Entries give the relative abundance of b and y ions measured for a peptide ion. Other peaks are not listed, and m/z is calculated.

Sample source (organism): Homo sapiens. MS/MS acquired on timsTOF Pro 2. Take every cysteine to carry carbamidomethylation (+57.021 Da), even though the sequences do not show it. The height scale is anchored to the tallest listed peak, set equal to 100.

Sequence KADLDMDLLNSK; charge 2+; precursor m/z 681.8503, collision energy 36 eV
200.139 75 b2
234.145 87 y2
315.166 73 b3
348.188 100 y3
428.250 69 b4
461.272 46 y4
574.356 98 y5
674.318 63 b6
689.383 74 y6
789.345 72 b7
820.423 29 y7
902.429 26 b8
935.450 40 y8
1015.513 29 b9
1048.534 51 y9
1163.561 46 y10
1234.598 25 y11

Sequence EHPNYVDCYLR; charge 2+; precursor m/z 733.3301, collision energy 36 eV
267.109 100 b2
288.203 36 y2
611.297 55 y4
726.324 50 y5
740.336 36 b6
825.392 46 y6
855.363 45 b7
988.456 39 y7
1102.499 45 y8
1199.551 64 y9
1291.541 24 b10

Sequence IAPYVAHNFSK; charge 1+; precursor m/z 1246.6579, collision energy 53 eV
381.213 83 y3
445.245 42 b4
495.256 64 y4
615.350 57 b6
632.315 60 y5
703.352 70 y6
752.409 78 b7
802.421 67 y7
866.452 100 b8
965.484 50 y8
1013.520 71 b9
1062.537 43 y9
1100.552 61 b10

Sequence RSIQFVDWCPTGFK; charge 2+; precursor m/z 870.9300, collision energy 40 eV
351.203 99 y3
485.283 83 b4
549.303 100 y5
731.420 67 b6
846.447 47 b7
1032.526 46 b8
1192.557 70 b9

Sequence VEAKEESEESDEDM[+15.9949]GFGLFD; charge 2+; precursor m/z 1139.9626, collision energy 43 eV
451.219 49 y4
686.336 66 b6
773.368 100 b7
902.410 59 b8
1118.485 70 b10
1248.473 22 y11
1362.554 34 b12

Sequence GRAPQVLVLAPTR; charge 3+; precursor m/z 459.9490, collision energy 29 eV
276.167 51 y2
373.219 47 y3
382.220 19 b4
444.257 100 y4
510.278 53 b5
547.340 13 y10^2
557.341 70 y5
602.364 29 b12^2
609.347 74 b6
656.409 82 y6
722.431 42 b7
769.493 10 y7
821.499 29 b8
868.561 15 y8

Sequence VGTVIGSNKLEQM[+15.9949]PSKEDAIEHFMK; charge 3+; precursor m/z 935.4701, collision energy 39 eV
258.145 100 b3
425.222 26 y3
687.358 83 b13^2
789.868 85 y13^2
875.444 64 y7
918.419 19 y15^2
1168.057 39 y20^2

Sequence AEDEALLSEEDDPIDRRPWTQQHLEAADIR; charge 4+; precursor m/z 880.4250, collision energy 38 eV
288.203 100 y2
316.114 79 b3
674.347 44 y6
742.362 74 b7
829.394 19 b8
924.490 48 y8
958.436 31 b9
1052.548 89 y9

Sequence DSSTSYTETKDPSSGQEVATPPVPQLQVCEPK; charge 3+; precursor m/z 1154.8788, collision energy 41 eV
549.784 43 y9^2
632.307 17 y5
696.371 100 y12^2
746.895 36 y13^2
760.366 24 y6
782.414 27 y14^2
900.874 24 b17^2
950.408 37 b18^2
985.927 39 b19^2
1001.508 19 y8
1036.451 34 b20^2
1183.037 38 b23^2
1294.682 26 y11
1391.735 20 y12
1492.783 15 y13

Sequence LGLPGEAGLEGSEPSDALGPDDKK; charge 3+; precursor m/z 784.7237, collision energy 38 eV
275.208 56 y2
284.197 81 b3
381.250 65 b4
479.746 71 y9^2
571.788 94 y11^2
602.314 54 y5
636.309 64 y12^2
638.351 61 b7
659.336 60 y6
772.420 51 y7
808.456 45 b9
843.457 71 y8
957.950 100 y19^2
986.461 84 y20^2
1034.987 75 y21^2

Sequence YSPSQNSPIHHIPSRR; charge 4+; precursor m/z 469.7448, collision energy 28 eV
258.156 89 y4^2
383.228 77 y6^2
418.252 47 y3
451.757 68 y7^2
508.299 73 y8^2
515.305 44 y4
556.825 63 y9^2
600.341 68 y10^2
628.389 81 y5
657.363 42 y11^2
681.333 36 b12^2
721.392 100 y12^2
764.321 57 b7
764.908 60 y13^2
765.448 40 y6

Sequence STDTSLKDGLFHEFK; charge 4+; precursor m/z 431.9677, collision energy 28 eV
294.181 80 y2
354.179 88 y5^2
560.283 66 y4
660.851 74 y11^2
707.351 100 y5
877.457 52 y7
992.484 37 y8